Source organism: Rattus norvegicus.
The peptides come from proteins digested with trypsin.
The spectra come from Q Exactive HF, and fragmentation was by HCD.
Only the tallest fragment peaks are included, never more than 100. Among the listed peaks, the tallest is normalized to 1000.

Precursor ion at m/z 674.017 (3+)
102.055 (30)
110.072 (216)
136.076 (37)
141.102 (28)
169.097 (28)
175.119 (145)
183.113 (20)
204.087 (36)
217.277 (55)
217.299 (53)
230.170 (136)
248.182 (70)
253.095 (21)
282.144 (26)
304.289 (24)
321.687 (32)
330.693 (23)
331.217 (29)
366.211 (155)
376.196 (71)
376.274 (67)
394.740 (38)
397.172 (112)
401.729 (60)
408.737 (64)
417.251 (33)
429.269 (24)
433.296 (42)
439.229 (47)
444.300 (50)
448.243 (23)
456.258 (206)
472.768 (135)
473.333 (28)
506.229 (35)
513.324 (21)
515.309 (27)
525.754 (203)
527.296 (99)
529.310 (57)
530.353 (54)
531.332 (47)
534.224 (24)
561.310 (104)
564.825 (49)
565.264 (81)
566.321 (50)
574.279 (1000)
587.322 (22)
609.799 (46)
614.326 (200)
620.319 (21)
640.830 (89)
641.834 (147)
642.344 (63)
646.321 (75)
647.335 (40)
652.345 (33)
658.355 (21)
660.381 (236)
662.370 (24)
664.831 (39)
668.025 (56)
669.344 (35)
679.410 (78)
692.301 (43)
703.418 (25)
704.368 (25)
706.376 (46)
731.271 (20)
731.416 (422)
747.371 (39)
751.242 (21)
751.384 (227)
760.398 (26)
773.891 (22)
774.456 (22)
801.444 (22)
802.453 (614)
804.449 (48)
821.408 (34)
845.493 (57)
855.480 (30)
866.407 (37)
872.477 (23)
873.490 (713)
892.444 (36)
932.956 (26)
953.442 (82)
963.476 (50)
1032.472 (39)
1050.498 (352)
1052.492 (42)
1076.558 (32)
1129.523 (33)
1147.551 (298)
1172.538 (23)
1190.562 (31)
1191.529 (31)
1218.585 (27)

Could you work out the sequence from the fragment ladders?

A neutral mass of 2019.029 Da follows from the precursor at m/z 674.017 with charge 3+.

y-ion series, C-terminus onward, starting at 19.018 (water plus a proton):
y1 175.119: +156.101 = R
y? 456.258: +281.139 = residues left unassigned
y? 527.296: +71.038 = A
y? 614.326: +87.030 = S
y? 751.384: +137.058 = H
y? 866.407: +115.023 = D
y? 953.442: +87.035 = S
y? 1050.498: +97.056 = P
y? 1147.551: +97.053 = P
y? 1218.585: +71.034 = A
Mass difference, last y ion to MH+: 801.45 = residues left unassigned

b series from the N-terminal end, starting value H+ (1.007):
b1 331.217: +330.210 = T with the terminal +229.16
b2 444.300: +113.083 = L/I
b3 531.332: +87.032 = S
b4 660.381: +129.049 = E
b5 731.416: +71.035 = A
b6 802.453: +71.037 = A
b7 873.490: +71.037 = A

Sequence with mass gaps: [TMT6plex]-TLSEAAAPPSDHSA<gap 281.139>R. Read L as L or I.

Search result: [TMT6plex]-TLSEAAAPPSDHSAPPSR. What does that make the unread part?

PPS accounts for the 281.139 gap (calc. 281.138).
Its calculated mass is 2019.022 Da, and the precursor gives 2019.029.

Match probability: 0.99
Interpreted peaks: immonium E at 102.055, immonium H at 110.072, int AP-CO at 141.102, int AP at 169.097, y1 at 175.119, whole tag at 230.170, int DH at 253.095, int PPS at 282.144, b1 at 331.217, y7++ at 376.196, int PPSD at 397.172, y4-NH3 at 439.229, b2 at 444.300, y4 at 456.258, b3-H2O at 513.324, y10++ at 525.754, y5 at 527.296, b3 at 531.332, y11++ at 574.279, y12++ at 609.799, y6 at 614.326, b4 at 660.381, a5 at 703.418, b5 at 731.416, b13++ at 747.371, y7 at 751.384, b14-H2O++ at 773.891, a6 at 774.456, b6 at 802.453, a7 at 845.493, b7-H2O at 855.480, y8 at 866.407, b7 at 873.490, y9 at 953.442, y10 at 1050.498, y11 at 1147.551, y12 at 1218.585